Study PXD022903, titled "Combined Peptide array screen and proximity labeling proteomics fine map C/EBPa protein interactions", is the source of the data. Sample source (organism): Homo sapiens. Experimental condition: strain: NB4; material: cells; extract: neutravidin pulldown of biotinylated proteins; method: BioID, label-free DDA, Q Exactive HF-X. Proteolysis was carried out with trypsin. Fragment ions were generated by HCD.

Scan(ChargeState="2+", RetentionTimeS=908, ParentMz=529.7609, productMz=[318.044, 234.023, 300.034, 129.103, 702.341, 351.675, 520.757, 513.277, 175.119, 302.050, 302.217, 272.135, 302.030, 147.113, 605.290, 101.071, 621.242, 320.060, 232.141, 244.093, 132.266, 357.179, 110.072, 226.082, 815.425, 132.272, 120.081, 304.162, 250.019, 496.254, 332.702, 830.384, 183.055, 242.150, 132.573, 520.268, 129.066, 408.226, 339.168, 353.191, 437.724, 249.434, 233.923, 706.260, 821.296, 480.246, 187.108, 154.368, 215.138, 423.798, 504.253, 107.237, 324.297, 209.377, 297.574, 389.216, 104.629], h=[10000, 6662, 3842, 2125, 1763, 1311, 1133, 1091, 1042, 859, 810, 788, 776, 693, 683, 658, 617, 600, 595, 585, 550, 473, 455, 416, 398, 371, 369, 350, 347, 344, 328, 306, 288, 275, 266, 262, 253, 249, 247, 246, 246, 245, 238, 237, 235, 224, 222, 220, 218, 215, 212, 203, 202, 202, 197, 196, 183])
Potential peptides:
- QDLPSEQNK [0.99]
Modified residues: none | Elemental formula: C43H71N13O18 | Backbone bonds with an ion: 5 of 8 | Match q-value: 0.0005 | Precursor neutral mass: 1057.507 Da
Annotation: y1 = 147.113; y3 = 389.216; y5 = 605.290; y6 = 702.341; y6^2 = 351.675; y7 = 815.425; b2 = 244.093; b3 = 357.179; y1-H2O = 129.103; b2-H2O = 226.082; b3-H2O = 339.168; a1 = 101.071; parent-H2O^2 = 520.757